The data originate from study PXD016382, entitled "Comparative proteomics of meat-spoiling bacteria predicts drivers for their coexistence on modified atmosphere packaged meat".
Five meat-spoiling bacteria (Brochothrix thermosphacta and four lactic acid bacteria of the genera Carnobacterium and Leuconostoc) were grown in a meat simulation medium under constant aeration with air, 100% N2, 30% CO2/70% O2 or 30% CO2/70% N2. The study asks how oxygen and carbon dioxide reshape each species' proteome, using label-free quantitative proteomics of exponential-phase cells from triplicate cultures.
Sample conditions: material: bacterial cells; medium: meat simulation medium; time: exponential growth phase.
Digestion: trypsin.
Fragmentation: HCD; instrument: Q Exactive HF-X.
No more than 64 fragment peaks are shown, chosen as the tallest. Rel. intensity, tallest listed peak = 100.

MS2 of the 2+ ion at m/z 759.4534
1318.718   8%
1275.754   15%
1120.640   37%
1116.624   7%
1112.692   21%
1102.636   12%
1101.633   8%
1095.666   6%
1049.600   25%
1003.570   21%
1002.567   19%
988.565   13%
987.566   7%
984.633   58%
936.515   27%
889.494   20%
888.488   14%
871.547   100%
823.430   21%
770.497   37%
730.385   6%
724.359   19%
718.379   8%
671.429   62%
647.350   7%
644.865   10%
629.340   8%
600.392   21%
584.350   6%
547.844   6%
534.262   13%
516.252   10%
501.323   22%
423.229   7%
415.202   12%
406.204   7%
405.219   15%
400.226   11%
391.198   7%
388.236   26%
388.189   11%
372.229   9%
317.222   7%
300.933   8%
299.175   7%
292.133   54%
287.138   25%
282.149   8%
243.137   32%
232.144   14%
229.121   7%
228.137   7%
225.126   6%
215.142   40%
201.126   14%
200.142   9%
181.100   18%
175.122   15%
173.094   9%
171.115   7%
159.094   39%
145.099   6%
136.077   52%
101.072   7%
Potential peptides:
#1 EIYQLTVAVIGVGR | high, 90%
Mods: none; Theoretical neutral mass: 1516.8613 Da; Error: +20.4 ppm; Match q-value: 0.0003; Observed mass: 1516.892 Da
Annotation: y1+ +R (175.122), y2+ +G (232.144), y4+ +GV (388.236), y5+ +I (501.323), y6+ +V (600.392), y7+ +A (671.429), y8+ +V (770.497), y9+ +T (871.547), y10+ +L (984.633), y11+ +Q (1112.692), y12+ +Y (1275.754), b2+ +EI (243.137), b3+ +Y (406.204), b4+ +Q (534.262), b5+ +L (647.350), y11-NH3+ (1095.666), y11-H2O++ (547.844), b2-H2O+ (225.126), b3-H2O+ (388.189), b4-H2O+ (516.252), b5-H2O+ (629.340), b6-H2O+ (730.385), a2+ (215.142), internal-VA (171.115), internal-TV (201.126), internal-YQ (292.133), internal-IYQ (405.219), imm Q (101.072), imm Y (136.077)
Probably mixed in: TANIALLVYEDGIK, charge 2, m/z 760.43; its peaks: b2+ (173.094), b3+ (287.138), y3+ (317.222), b4+ (400.226), b6+ (584.350), y6+ (724.359), y7+ (823.430), y8+ (936.515), y9+ (1049.600), y10+ (1120.640)